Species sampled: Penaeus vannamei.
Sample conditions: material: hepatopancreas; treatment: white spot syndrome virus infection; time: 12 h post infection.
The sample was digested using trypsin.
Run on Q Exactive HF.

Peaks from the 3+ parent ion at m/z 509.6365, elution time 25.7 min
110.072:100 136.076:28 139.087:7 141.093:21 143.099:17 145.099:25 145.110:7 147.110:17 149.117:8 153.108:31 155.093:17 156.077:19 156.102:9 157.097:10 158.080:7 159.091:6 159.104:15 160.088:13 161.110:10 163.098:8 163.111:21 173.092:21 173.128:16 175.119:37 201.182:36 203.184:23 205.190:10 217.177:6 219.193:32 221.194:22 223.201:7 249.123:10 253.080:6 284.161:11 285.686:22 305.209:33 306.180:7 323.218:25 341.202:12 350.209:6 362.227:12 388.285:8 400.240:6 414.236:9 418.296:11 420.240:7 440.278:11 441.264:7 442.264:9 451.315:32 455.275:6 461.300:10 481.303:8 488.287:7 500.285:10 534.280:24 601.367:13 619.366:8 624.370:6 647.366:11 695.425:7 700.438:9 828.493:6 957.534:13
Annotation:
175.119 y1 +R
488.287 y4 +EAL
601.367 y5 +I
700.438 y6 +V
828.493 y7 +Q
957.534 y8 +E
695.425 y9²⁺ +K(+304.21)
285.686 b2²⁺ +HK(+304.21)
350.209 b3²⁺ +E
414.236 b4²⁺ +Q
341.202 b3-H2O²⁺
110.072 immonium H
Candidates:
#1 HK(+304.21)EQVIEALR: confident
PTMs: an iTRAQ 8-plex tag on K2
Explained intensity: 24%
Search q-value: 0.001